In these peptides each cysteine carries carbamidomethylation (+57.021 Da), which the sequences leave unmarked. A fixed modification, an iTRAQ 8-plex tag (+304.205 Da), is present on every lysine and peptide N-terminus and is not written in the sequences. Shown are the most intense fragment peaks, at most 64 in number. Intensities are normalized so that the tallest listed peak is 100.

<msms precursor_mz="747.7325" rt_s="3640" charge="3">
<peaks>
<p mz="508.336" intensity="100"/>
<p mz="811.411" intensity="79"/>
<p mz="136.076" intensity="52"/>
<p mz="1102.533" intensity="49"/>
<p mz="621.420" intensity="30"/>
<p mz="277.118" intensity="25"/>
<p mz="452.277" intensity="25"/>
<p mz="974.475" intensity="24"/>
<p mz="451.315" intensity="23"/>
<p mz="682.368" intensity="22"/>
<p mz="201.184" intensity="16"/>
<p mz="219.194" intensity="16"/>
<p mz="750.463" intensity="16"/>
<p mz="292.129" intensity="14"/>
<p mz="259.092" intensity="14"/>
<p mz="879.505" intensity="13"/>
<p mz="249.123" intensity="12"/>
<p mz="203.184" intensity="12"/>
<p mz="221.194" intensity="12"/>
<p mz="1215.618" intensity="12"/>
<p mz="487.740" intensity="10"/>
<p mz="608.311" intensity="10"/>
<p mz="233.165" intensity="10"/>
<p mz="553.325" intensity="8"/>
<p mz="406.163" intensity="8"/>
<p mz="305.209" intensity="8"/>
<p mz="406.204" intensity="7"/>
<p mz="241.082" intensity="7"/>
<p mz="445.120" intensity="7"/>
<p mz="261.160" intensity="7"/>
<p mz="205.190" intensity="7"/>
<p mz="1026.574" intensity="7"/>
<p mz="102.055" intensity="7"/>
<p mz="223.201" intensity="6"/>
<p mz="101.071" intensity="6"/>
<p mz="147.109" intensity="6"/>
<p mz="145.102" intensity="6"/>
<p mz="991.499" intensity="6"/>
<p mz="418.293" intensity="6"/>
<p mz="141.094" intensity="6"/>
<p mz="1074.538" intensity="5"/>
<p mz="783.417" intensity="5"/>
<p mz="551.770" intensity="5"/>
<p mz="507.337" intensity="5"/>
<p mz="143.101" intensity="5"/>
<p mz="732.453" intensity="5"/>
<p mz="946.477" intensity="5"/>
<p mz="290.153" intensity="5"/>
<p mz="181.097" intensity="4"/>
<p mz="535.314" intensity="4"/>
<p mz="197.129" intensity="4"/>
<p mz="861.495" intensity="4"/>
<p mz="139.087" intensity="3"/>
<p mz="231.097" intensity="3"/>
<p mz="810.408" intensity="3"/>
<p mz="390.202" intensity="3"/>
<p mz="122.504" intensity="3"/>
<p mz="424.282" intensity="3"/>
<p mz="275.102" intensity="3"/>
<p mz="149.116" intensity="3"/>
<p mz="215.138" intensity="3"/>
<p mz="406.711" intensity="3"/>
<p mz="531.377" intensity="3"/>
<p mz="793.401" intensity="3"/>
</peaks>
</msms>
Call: FTEEYQLFEELGK, 0.99
Bond coverage: 12 of 12; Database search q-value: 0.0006; Neutral mass: 2240.176 Da; Order not fixed by the main ion series: none
Explained peaks: 101.07 Imm-Q, 102.06 Imm-E, 136.08 Imm-Y, 231.10 internal-TE, 233.17 internal-LF-CO, 241.08 internal-EE-H2O, 249.12 internal-FE-CO, 259.09 internal-EE, 261.16 internal-LF, 277.12 internal-FE, 292.13 internal-YQ, 305.21 cleaved tag, 390.20 internal-LFE, 406.16 internal-FEE, 424.28 a1+, 451.32 y1+, 452.28 b1+, 508.34 y2+, 535.31 b2-H2O+, 553.33 b2+, 621.42 y3+, 682.37 b3+, 732.45 y4-H2O+, 750.46 y4+, 783.42 a4+, 793.40 b4-H2O+, 811.41 b4+, 861.50 y5-H2O+, 879.51 y5+, 946.48 a5+, 974.48 b5+, 1026.57 y6+, 1074.54 a6+, 1102.53 b6+, 1215.62 b7+

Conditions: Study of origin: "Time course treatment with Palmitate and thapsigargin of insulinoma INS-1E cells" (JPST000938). Biological source: Rattus rattus. Sample details: material: INS-1E insulinoma cells; strain: INS-1E. The protein sample was treated with trypsin for digestion. Setup: LTQ Orbitrap Velos, HCD.